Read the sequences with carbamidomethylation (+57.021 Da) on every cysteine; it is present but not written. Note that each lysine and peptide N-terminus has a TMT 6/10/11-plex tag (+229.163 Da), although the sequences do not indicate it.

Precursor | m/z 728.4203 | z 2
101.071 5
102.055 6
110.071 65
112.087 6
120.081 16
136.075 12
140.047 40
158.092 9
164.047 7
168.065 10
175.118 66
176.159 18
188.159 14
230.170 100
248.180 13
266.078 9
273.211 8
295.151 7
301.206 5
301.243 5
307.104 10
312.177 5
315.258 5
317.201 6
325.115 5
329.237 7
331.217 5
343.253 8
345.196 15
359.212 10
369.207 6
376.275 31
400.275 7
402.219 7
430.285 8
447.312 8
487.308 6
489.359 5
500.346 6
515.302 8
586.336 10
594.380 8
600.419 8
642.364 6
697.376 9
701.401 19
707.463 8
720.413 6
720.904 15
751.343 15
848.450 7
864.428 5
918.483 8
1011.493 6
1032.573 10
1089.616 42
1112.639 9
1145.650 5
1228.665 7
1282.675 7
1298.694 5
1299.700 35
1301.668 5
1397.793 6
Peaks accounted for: y1 at 175.118; y2 at 312.177; b1 at 345.196; b2 at 402.219; b3 at 515.302; b4 at 586.336; b7 at 918.483; y1-NH3 at 158.092; y2-NH3 at 295.151; a1 at 317.201; a3 at 487.308; Imm-H at 110.071; Imm-R-NH3 at 112.087; Imm-F at 120.081; tag ion at 230.170
What it could be:
  DGLAFNAIIHR (confidence 99%)
Modified residues: only the fixed ones
Elemental formula: C63[13C]4H107N18[15N]O17
Theoretical neutral mass: 1454.8197 Da
Intensity explained: 39%
Cleavages seen: 7 of 10
Species: Nematostella vectensis
Measured neutral mass: 1454.826 Da
Residues whose order the peaks leave open: F5-A7

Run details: Species of origin: Nematostella vectensis. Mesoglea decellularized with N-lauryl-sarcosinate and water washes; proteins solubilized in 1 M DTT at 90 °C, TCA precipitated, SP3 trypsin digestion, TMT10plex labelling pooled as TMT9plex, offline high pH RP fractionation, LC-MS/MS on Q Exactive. Sample details: material: decellularized mesoglea (extracellular matrix). The protease here was trypsin. Recorded on Q Exactive.